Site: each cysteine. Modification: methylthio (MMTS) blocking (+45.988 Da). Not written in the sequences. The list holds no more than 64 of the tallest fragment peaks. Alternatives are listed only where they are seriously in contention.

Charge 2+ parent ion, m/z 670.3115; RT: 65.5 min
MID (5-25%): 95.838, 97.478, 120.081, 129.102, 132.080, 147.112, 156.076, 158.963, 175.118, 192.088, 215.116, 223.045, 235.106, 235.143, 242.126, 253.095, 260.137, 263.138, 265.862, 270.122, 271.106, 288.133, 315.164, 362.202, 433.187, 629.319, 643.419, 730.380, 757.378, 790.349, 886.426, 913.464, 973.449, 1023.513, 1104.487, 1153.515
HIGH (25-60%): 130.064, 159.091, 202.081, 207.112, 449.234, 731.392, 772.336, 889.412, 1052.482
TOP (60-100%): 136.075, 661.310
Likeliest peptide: WTYVEPDSQSK (confidence 0.99)
Modifications: none; Elemental formula: C60H86N14O21; Theoretical neutral mass: 1338.6092 Da; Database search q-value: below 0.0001; Measured neutral mass: 1338.608 Da
Fragment assignments: 147.112 [y1+] | 362.202 [y3+] | 449.234 [y4+] | 661.310 [y6+] | 790.349 [y7+] | 889.412 [y8+] | 1052.482 [y9+] | 1153.515 [y10+] | 288.133 [b2+] | 129.102 [y1-H2O+] | 772.336 [y7-H2O+] | 270.122 [b2-H2O+] | 433.187 [b3-H2O+] | 260.137 [a2+] | 235.143 [int YV-CO] | 263.138 [int YV] | 136.075 [Y immonium] | 159.091 [W immonium]

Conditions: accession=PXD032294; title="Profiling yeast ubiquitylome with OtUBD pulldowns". Organism(s): Saccharomyces cerevisiae. Sample details: material: whole cell lysate, affinity pulldown eluate; medium: YPD; time: mid-exponential phase. Proteins were digested with trypsin. Instrument for these spectra: Q Exactive.